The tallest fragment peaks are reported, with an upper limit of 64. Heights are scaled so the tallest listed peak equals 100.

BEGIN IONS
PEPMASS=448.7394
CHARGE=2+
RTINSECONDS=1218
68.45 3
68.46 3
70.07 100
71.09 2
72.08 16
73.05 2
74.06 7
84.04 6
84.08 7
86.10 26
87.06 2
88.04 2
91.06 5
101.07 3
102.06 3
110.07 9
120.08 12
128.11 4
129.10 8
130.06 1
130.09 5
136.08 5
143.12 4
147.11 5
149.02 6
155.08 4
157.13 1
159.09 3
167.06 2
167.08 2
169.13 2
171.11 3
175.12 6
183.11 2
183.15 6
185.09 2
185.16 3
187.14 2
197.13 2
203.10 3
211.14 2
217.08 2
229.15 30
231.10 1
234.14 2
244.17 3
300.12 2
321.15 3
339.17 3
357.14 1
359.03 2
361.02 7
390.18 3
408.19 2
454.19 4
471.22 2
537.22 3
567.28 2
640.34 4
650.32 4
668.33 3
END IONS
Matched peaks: no assignments
Potential peptides: not identified
Precursor neutral mass: 895.464 Da

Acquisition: Taxon: Homo sapiens. Proteolytic enzyme: trypsin. The peptide ions were fragmented by HCD; the mass spectrometer was Q Exactive.